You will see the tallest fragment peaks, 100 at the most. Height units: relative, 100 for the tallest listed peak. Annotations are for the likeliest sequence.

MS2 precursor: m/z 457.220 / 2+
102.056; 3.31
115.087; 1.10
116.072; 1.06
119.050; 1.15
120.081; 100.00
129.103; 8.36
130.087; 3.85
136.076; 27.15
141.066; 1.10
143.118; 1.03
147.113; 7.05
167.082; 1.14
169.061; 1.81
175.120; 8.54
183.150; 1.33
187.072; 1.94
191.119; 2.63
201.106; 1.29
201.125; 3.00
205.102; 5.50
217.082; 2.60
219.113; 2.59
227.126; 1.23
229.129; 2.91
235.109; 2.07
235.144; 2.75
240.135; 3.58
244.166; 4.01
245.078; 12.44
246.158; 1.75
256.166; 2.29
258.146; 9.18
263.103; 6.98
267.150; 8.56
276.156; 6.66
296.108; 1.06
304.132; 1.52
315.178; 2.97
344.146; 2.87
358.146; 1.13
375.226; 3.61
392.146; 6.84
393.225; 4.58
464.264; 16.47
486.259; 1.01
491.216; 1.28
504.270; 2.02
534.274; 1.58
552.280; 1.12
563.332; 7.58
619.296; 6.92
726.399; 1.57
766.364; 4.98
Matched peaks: 147.11 [y1 +K]; 276.16 [y2 +E]; 375.23 [y3 +V]; 504.27 [y4 +E]; 619.30 [y5 +D]; 766.36 [y6 +F]; 129.10 [y1-H2O]; 130.09 [y1-NH3]; 258.15 [y2-H2O]; 486.26 [y4-H2O]; 267.15 [a2]; 217.08 [int(DE-CO)]; 235.11 [int(FD-CO)]; 245.08 [int(DE)]; 263.10 [int(FD)]; 344.15 [int(DEV)]; 392.15 [int(FDE)]; 491.22 [int(FDEV)]; 102.06 [imm E]; 120.08 [imm F]
Top hit: FFDEVEK
ID confidence: 0.99
Runners-up: -
Calculated monoisotopic mass: 912.4229 Da
Share of listed intensity explained: 62%
Backbone bonds with an ion: 6 of 6
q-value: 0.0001
Residues whose order the peaks leave open: none

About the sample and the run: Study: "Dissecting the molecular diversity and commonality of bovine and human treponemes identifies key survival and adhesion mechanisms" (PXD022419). The sample: organism: Treponema sp. T19; material: cell pellet. Digestion of the proteins employed trypsin. Note that the instrument was Q Exactive.